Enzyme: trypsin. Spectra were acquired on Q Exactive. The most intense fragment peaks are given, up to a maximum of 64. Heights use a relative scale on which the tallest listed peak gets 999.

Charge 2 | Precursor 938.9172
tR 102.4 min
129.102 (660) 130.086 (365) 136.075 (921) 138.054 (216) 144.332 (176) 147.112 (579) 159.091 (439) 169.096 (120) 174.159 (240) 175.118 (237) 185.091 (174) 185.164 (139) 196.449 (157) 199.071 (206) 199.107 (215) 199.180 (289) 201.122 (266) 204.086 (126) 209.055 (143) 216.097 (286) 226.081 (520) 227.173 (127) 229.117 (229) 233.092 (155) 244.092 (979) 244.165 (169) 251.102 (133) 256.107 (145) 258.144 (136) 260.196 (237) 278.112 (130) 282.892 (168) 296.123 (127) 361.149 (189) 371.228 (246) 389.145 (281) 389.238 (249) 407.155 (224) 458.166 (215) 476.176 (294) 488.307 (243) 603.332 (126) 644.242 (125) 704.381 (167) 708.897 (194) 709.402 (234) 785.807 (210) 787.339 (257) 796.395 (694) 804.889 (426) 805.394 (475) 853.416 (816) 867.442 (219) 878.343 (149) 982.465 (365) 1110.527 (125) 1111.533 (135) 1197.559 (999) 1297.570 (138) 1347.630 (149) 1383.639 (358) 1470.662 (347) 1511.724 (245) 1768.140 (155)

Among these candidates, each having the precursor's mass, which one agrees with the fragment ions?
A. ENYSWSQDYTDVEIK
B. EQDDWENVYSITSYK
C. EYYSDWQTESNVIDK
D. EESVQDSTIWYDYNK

A

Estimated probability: 99%
Annotation:
y1-H2O	129.102
y1-NH3	130.086
Y immonium	136.075
y1	147.112
W immonium	159.091
internal VE-CO	201.122
a2	216.097
b2-H2O	226.081
internal VE	229.117
internal YS-H2O	233.092
b2	244.092
internal YS	251.102
y2	260.196
internal NY	278.112
internal SWS	361.149
y3-H2O	371.228
b3-H2O	389.145
y3	389.238
b3	407.155
b4-H2O	476.176
y4	488.307
y5	603.332
y6	704.381
y7	867.442
y8	982.465
y9	1110.527
y9 13C	1111.533
y10	1197.559
y11	1383.639
y12	1470.662